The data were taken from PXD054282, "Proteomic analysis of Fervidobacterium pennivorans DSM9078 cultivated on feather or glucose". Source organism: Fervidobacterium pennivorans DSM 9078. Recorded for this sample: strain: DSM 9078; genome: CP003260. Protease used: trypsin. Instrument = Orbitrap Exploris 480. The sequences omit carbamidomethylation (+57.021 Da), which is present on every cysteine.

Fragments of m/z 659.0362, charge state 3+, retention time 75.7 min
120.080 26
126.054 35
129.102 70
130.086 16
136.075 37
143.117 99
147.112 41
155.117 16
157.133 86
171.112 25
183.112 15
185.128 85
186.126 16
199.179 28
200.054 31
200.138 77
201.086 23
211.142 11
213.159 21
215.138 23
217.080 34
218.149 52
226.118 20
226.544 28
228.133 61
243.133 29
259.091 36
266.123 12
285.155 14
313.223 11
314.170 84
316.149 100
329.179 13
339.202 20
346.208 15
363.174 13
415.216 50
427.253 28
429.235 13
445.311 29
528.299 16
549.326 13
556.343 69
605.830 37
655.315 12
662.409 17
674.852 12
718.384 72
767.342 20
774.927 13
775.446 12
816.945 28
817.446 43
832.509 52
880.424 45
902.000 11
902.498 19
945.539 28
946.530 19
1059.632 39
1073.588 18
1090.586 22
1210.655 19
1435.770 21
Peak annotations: 147.112 y1 +K, 218.149 y2 +A, 346.208 y3 +Q, 556.343 y5 +PI, 945.539 y8 +FEI, 1073.588 y9 +Q, 1210.655 y10 +H, 605.830 y10 2+, 1435.770 y12 +PQ, 718.384 y12 2+, 774.927 y13 2+ +I, 185.128 b2 +LA, 314.170 b3 +E, 427.253 b4 +L, 902.498 b8, 129.102 y1-H2O, 130.086 y1-NH3, 200.138 y2-H2O, 329.179 y3-NH3, 528.299 y9-H2O 2+, 157.133 a2, 339.202 int IPQ, 363.174 int PQH, 767.342 int PQHQFE, 120.080 F immonium
Rank 1: LAELIPQHQFEIPIQAK
Confidence: 99%
Modifications: none
Chemical formula: C92H147N23O25
Monoisotopic mass: 1974.0938 Da
Share of listed intensity explained: 46%
Backbone bonds with an ion: 11 of 16
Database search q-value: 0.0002
Protein match: Elongation factor 4 (lepA, H9UDJ6)
Species: Fervidobacterium pennivorans
Order not shown by the fragments: L1-A2, P6-Q7, F10-I12, P13-I14